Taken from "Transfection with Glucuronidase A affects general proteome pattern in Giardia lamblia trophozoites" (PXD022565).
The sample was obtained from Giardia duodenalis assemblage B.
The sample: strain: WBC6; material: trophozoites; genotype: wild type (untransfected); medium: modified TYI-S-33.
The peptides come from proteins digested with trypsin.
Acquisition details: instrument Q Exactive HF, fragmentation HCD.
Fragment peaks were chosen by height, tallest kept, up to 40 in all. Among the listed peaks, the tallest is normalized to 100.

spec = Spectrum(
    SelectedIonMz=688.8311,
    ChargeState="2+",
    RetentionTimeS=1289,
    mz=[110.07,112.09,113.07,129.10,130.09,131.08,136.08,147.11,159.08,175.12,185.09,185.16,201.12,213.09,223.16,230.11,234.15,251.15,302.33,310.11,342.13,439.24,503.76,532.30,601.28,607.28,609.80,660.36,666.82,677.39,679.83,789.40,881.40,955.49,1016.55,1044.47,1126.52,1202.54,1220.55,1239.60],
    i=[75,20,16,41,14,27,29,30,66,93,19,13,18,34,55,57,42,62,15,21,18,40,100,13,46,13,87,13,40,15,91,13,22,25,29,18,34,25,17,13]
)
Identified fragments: 175.12 = y(1), 677.39 = y(5), 439.24 = y(7)++, 503.76 = y(8)++, 609.80 = y(10)++, 159.08 = b(2), 1202.54 = b(11), 532.30 = y(4)-NH3, 660.36 = y(5)-NH3, 789.40 = y(6)-NH3, 601.28 = y(10)-NH3++, 131.08 = a(2), 679.83 = prec-H2O++, 185.09 = internal PD-CO, 213.09 = internal PD, 342.13 = internal PDE, 112.09 = imm R-NH3
First choice: GTPDEAEQAFRR
Assignment confidence: 90%
Elemental formula: C57H89N19O21 | Calculated mass: 1375.6480 Da | Explained intensity: 51% | Bonds covered: 5 of 11 | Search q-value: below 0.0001